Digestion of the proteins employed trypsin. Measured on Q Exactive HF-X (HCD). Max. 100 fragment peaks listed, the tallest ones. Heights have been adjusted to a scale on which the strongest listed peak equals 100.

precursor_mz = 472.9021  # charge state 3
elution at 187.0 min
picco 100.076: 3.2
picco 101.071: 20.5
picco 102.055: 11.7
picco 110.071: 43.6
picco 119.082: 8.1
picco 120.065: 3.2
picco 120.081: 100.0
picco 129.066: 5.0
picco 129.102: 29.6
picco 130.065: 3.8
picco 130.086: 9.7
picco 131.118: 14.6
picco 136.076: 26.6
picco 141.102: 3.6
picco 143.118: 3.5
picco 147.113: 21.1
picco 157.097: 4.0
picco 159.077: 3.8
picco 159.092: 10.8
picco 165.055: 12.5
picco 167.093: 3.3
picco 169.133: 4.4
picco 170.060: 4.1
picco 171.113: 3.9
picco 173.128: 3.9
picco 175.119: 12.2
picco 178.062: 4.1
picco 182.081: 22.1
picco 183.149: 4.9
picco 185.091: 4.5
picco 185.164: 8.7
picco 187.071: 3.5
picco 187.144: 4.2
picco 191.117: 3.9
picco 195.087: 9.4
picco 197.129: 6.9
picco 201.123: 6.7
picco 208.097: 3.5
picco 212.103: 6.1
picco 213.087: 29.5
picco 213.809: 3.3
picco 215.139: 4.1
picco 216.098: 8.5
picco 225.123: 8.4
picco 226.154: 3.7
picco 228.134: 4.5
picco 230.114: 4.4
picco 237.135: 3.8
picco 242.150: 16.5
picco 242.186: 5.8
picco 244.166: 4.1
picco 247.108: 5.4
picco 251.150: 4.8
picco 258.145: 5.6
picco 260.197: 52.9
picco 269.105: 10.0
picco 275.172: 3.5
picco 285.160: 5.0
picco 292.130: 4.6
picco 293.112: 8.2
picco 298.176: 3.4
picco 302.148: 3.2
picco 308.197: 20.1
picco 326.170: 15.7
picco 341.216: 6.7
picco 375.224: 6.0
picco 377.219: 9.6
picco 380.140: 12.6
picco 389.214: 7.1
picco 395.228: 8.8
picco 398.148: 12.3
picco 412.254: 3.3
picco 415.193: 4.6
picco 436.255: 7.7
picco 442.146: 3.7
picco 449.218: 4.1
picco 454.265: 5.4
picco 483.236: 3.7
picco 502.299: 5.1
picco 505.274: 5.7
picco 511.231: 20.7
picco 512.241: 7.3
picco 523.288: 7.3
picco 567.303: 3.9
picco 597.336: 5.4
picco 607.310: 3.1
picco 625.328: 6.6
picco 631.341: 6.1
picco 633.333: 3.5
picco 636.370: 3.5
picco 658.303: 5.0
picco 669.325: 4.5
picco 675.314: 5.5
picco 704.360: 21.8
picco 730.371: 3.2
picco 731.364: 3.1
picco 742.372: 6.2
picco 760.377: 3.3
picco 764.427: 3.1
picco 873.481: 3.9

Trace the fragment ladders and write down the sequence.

Precursor m/z 472.9021 at 3+ works out to 1415.684 Da neutral mass.

y ladder (C-terminus first), start = water + proton (19.018):
y1 147.113: +128.095 = K
y2 275.172: +128.059 = Q
y3 389.214: +114.042 = N
y4 502.299: +113.085 = L/I
y5 631.341: +129.042 = E
Mass difference, last y ion to MH+: 785.35 = a gap that this step does not resolve

b series, read from the N-terminus, starting from a proton (1.007):
b2 269.105: +268.098 = maybe H + M; order not shown
b3 398.148: +129.043 = E
b4 511.231: +113.083 = L/I
b5 658.303: +147.072 = F

b 658.303 plus y 631.341 differs from the neutral mass plus two protons by 128.06 = Q

Reading, N- to C-terminus: <268.098>ELFQELNQK (unresolved stretches are given as masses). L is written for L/I.

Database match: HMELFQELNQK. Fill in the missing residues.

- HM: calculated 268.099, observed 268.098
Peptide mass: 1415.687 Da (calculated).

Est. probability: 0.99
Labelled peaks: 101.071 imm(Q), 102.055 imm(E), 110.071 imm(H), 120.081 imm(F), 129.102 y1-H2O, 130.086 y1-NH3, 147.113 y1, 258.145 y2-NH3, 269.105 b2, 275.172 y2, 380.140 b3-H2O, 389.214 y3, 398.148 b3, 483.236 a4, 502.299 y4, 511.231 b4, 631.341 y5, 658.303 b5, 742.372 y6-NH3